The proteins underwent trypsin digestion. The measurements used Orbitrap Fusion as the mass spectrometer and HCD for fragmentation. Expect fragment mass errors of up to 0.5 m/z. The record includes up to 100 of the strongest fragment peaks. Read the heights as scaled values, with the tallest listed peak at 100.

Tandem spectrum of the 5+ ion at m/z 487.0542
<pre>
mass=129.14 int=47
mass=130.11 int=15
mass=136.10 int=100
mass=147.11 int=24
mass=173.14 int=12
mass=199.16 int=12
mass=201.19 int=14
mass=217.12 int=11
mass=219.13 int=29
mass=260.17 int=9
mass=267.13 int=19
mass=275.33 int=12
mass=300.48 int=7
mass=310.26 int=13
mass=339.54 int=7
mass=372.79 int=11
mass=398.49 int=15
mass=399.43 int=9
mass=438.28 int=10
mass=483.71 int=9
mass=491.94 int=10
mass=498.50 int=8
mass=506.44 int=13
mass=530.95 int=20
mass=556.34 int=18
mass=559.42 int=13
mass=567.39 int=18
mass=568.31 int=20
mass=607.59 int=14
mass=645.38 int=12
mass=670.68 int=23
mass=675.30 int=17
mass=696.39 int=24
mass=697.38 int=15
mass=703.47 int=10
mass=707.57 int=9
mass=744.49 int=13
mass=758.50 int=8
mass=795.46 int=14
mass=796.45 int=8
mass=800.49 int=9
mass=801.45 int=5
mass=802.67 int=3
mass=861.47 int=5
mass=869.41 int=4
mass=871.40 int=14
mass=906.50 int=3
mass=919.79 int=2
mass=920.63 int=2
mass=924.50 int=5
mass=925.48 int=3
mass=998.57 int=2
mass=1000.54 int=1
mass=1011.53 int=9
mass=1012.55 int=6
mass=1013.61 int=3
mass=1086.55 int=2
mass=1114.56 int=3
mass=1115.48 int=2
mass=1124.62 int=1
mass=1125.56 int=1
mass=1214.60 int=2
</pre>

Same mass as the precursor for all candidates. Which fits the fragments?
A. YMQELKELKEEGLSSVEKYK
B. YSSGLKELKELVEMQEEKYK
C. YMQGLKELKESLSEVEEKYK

Option C: YMQGLKELKESLSEVEEKYK. Matches among the b and y ions: 8 for A, 9 for B and 14 for C.

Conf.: 0.99
Matched peaks: 129.14 = y1-H2O | 136.10 = imm Y | 147.11 = y1 | 267.13 = a2 | 310.26 = y2 | 398.49 = y6++ | 438.28 = y3 | 483.71 = precursor-H2O^5 | 506.44 = y8++ | 567.39 = y4 | 670.68 = y17+++ or y11++ | 696.39 = y5 | 703.47 = b6-H2O | 795.46 = y6 | 796.45 = y6 isotope | 906.50 = y7-H2O | 924.50 = y7 | 925.48 = y7 isotope | 1011.53 = y8 | 1012.55 = y8 isotope | 1124.62 = y9